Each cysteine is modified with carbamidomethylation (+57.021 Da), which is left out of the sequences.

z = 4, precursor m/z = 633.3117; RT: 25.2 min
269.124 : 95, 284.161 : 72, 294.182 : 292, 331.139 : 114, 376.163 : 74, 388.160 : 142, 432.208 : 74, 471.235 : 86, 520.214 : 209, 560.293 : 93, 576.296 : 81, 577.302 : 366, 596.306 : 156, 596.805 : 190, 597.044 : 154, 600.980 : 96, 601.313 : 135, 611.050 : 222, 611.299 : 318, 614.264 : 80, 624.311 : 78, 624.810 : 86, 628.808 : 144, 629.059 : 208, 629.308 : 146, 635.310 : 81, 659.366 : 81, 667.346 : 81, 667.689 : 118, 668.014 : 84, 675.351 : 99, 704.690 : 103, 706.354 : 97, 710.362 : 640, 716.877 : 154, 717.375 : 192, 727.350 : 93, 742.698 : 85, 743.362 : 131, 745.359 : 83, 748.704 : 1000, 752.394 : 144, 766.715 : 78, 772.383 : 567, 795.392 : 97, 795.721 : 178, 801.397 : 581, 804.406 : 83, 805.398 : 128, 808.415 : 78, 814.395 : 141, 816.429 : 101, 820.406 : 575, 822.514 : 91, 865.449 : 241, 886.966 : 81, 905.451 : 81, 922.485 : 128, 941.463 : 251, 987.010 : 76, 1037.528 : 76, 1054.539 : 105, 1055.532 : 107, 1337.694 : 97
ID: AGSADERPDQAGLAHLHEHMLFK
Assignment confidence: firm
Elemental formula: C109H168N34O34S
Calculated mass: 2529.2183 Da
Intensity explained: 56%
Bonds covered: 15 of 22
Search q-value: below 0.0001
Precursor neutral mass: 2529.218 Da
Stretches of unproven order: P8-D9, G12-A14, E18-L21, F22-K23
Fragment annotation: y19+++ = 748.704 | y18+++ = 710.362 | y21+++ = 801.397 | y22+++ = 820.406 | y20+++ = 772.383 | y2 = 294.182 | y7 = 941.463 | prec-NH3++++ = 629.059 | y12++ 13C = 717.375 | y9++ 13C = 596.805 | y9++ = 596.306 | y12++ = 716.877 | prec-NH3++++ 13C = 629.308 | y13++ = 752.394 | prec-H2O++++ = 628.808 | y16++ = 922.485 | y8 = 1054.539 | y14++ = 816.429 | b16++ = 795.392 | b4-H2O = 269.124 | y7++ = 471.235 | y6 = 804.406 | y17+++ = 667.346 | y8-NH3 = 1037.528

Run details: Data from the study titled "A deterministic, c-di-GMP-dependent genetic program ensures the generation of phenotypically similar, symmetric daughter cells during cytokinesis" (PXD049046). Biological source: Myxococcus xanthus. Experimental condition: material: cells; treatment: biotin 100 µM and cephalexin 35 µg/ml; time: 4 h; medium: 1% CTT liquid medium; extract: streptavidin enrichment of biotinylated proteins, on-bead tryptic digest. Peptides were produced with trypsin as the protease. Measured on Orbitrap Exploris 480 (HCD).